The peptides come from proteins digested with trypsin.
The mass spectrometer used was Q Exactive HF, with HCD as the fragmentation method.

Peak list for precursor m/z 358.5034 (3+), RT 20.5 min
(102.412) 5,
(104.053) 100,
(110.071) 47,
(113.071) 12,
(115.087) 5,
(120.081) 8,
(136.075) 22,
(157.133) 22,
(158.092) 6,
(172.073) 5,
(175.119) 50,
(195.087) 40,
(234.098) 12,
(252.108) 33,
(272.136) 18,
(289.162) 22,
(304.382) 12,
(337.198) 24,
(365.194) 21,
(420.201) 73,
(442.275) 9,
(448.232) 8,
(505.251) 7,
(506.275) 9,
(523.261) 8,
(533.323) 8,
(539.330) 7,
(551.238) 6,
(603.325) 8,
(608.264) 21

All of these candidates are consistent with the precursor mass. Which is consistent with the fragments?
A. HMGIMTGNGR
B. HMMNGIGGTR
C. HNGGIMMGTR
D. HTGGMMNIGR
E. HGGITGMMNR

HGGITGMMNR, labeled E.

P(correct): 99%
Peak identities: 104.05 (imm M), 420.20 (y3), 175.12 (y1), 110.07 (imm H), 195.09 (b2), 252.11 (b3), 337.20 (a4), 289.16 (y2), 608.26 (y5), 365.19 (b4), 272.14 (y2-NH3), 234.10 (b3-H2O), 523.26 (b6), 448.23 (b5-H2O), 505.25 (b6-H2O), 551.24 (y4), 158.09 (y1-NH3)